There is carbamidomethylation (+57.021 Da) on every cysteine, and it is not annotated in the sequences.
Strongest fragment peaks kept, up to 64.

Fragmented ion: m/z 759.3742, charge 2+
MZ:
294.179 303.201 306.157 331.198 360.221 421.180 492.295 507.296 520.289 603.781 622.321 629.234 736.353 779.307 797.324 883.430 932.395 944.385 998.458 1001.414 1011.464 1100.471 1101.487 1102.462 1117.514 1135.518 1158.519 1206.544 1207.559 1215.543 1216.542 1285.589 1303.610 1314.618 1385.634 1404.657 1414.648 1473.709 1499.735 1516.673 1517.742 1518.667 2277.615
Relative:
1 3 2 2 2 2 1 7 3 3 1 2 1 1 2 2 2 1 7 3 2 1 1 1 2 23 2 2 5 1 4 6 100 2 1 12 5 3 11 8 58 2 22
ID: ITPAHDFNDFGVGK
P(correct): 0.99
Modifications: none
Monoisotopic mass: 1516.7310 Da
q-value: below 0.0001
Protein's organism: Caulobacter vibrioides
Observed mass: 1516.734 Da
Order not shown by the fragments: F7-N8, G13-K14
Annotation:
303.201,y3
360.221,y4
507.296,y5
622.321,y6
883.430,y8
998.458,y9
1135.518,y10
1206.544,y11
603.781,y11++
1303.610,y12
1404.657,y13
520.289,b5
1011.464,b9
1158.519,b10
1215.543,b11
1314.618,b12
1117.514,y10-H2O
1285.589,y12-H2O
294.179,b3-H2O
492.295,a5
1517.742,p
306.157,int. PAH
421.180,int. PAHD

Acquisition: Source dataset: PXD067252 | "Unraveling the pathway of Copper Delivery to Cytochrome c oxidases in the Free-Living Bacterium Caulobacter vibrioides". This one is from Caulobacter vibrioides NA1000. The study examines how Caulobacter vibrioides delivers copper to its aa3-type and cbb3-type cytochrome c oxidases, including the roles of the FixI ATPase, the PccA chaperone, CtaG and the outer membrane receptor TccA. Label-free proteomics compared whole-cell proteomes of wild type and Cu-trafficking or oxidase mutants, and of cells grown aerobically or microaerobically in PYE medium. The enzyme used for digestion was trypsin. Acquisition was done on timsTOF Pro.